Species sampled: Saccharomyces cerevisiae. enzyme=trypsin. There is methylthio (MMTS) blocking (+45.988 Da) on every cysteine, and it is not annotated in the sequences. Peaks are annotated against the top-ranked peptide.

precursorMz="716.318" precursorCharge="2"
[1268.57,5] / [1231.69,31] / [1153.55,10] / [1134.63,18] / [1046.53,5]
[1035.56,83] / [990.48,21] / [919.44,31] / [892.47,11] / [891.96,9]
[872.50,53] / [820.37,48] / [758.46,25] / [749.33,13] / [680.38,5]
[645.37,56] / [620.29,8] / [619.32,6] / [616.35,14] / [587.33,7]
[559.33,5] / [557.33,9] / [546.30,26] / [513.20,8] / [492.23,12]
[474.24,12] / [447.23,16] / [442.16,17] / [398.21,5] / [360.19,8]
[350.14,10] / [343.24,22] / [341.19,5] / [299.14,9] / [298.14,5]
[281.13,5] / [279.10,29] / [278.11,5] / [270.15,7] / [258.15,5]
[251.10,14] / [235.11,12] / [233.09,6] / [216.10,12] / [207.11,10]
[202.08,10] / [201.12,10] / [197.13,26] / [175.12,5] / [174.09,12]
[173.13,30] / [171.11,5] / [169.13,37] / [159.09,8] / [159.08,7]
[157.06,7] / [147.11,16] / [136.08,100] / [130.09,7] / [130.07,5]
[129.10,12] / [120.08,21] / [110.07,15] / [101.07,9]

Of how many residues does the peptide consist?
Residue count: 12.

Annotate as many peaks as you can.
101.07 → imm. Q
129.10 → y1-H2O
130.09 → y1-NH3
136.08 → imm. Y
147.11 → y1
251.10 → a2
279.10 → b2
343.24 → y3
350.14 → int DYA
442.16 → b3
492.23 → y4
513.20 → b4
620.29 → y5
749.33 → y6
820.37 → y7
919.44 → y8
990.48 → y9
1153.55 → y10
1268.57 → y11

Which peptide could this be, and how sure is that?
YDYAVAEQCPVK (firm)
Likely also present: NSPVYNIVVANSR (2+, m/z 716.88): y1 175.12, b2 202.08, b3 299.14, b4 398.21, y4 447.23, y5 546.30, y6 645.37, y7 758.46, y8 872.50, y9 1035.56, y10 1134.63, y11 1231.69